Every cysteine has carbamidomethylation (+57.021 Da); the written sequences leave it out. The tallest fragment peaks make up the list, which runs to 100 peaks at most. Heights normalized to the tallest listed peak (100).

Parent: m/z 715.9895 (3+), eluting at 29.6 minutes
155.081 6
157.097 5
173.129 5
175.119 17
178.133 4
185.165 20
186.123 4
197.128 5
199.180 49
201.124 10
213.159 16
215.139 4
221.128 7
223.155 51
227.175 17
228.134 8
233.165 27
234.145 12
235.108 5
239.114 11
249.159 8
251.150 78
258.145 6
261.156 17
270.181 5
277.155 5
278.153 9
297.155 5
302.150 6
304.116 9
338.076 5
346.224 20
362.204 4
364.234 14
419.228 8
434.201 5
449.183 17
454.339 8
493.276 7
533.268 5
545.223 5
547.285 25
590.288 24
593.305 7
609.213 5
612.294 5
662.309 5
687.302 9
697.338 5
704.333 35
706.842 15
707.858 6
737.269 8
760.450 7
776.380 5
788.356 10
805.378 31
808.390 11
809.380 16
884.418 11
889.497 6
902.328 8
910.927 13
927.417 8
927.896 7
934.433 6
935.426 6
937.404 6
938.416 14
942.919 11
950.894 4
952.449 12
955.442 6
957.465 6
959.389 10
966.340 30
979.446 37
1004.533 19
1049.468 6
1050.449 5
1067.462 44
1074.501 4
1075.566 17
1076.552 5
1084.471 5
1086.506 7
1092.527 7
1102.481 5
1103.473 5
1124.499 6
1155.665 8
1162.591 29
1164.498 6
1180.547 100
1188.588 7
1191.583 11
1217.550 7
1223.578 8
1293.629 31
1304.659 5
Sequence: none found
Several fragments fit a peptide of similar m/z: HLIEEFDIGSDR (2+), giving y1 175.119, b2 251.150, b3 364.234, y4 434.201, b4 493.276, y5 547.285, y6 662.309, y7 809.380, b7 884.418, y8 938.416, y9 1067.462, y10 1180.547, y11 1293.629

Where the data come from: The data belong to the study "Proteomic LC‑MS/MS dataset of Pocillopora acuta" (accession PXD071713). The analysed material came from Pocillopora acuta. Sample details: material: whole larvae (pool of 10); time: stage 4 settler. Digestion was done with trypsin. Recorded with HCD fragmentation (instrument: Q Exactive HF).